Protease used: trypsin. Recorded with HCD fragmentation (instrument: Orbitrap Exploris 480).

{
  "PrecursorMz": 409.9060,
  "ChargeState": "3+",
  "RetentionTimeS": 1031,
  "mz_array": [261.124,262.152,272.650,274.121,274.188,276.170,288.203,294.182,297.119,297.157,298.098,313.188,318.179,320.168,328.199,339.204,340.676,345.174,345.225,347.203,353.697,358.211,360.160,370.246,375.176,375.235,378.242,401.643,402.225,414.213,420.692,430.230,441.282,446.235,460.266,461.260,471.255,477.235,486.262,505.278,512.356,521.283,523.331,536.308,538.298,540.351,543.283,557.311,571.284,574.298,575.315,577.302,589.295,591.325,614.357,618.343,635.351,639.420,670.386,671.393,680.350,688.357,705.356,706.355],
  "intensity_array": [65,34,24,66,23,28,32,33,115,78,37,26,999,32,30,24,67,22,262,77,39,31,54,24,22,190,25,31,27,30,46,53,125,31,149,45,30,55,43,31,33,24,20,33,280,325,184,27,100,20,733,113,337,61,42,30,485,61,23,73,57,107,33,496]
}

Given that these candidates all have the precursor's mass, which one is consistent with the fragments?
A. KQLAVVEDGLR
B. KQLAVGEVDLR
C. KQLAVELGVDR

Option A.

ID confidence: confident
Interpreted peaks: 589.295 y(5); 540.351 b(5); 345.225 y(3); 441.282 b(4); 688.357 y(6); 571.284 y(5)-H2O; 639.420 b(6); 614.357 precursor++; 512.356 a(5); 288.203 y(2); 328.199 y(3)-NH3; 313.188 internal QLA; 370.246 b(3)
Likely interfering peptide: IMDLATR [z=2] - 276.170 y(2); 347.203 y(3); 360.160 b(3); 575.315 y(5); 706.355 y(6)